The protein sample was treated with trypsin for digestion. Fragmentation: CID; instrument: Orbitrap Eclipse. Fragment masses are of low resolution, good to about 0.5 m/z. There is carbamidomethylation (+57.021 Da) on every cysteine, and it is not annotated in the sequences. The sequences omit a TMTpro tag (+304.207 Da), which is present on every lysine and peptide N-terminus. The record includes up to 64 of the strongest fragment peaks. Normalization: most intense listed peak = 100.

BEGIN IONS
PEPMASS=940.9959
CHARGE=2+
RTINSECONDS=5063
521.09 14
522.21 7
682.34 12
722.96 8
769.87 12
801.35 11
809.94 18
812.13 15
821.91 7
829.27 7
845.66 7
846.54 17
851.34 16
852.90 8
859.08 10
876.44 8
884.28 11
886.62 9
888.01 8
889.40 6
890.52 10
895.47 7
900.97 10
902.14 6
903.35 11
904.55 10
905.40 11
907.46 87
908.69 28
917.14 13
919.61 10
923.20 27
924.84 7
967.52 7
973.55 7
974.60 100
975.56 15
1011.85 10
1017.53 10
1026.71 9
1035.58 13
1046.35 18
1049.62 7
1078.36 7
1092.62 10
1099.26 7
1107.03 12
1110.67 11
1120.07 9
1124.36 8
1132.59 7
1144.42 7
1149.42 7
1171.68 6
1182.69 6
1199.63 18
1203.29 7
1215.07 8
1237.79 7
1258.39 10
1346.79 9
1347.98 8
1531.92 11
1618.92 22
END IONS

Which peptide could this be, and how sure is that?
VGGTNLGAPGAFGQSPF (99%)

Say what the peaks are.
682.34 → y6
846.54 → b6
886.62 → b7-NH3
889.40 → y9-H2O
890.52 → y9-NH3
903.35 → b7
907.46 → y9
974.60 → b8
975.56 → b8+i
1017.53 → y11-H2O
1035.58 → y11
1110.67 → b10-H2O
1171.68 → a11
1182.69 → b11-NH3
1199.63 → b11
1346.79 → b12
1347.98 → b12+i
1531.92 → b14
1618.92 → b15